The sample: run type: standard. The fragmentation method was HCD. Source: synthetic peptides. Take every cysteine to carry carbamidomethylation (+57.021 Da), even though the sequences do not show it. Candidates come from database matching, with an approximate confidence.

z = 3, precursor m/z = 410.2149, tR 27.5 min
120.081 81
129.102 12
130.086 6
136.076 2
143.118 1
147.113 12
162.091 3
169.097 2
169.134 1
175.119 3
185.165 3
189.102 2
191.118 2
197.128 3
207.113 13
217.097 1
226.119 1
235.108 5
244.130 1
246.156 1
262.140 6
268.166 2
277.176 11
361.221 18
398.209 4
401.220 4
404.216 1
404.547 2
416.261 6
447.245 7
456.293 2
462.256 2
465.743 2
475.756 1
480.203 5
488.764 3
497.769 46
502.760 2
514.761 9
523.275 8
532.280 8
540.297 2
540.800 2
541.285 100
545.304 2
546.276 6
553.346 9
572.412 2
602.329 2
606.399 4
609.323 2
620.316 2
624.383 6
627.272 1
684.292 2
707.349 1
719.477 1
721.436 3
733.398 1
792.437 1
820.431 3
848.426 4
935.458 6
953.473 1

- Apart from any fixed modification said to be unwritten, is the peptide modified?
  Negative.

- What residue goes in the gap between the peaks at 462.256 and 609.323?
  The step is 147.067; phenylalanine (F) has residue mass 147.068 and matches it.

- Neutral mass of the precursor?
  1227.623 Da, obtained as 3 × (m/z − 1.00728).

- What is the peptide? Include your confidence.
  FSTQRFSLDK (secure)

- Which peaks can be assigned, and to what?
  147.113  y1
262.140  y2
462.256  y4
609.323  y5
447.245  y7^2
497.769  y8^2
541.285  y9^2
235.108  b2
620.316  b5
129.102  y1-18
130.086  y1-17
244.130  y2-18
488.764  y8-18^2
532.280  y9-18^2
217.097  b2-18
207.113  a2
404.216  parent-18^3
120.081  immonium F
404.547  parent-18^3 13C

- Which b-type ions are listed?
  b2 and b5.

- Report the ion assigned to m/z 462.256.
  The signal at m/z 462.256 is annotated y4: the last 4 residues (SLDK), charge 1+.

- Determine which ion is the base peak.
  The annotation at m/z 541.285 is y9^2, which stands for the last 9 residues (STQRFSLDK), charge 2+.

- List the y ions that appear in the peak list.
  y1, y2, y4, y5, y7, y8 and y9.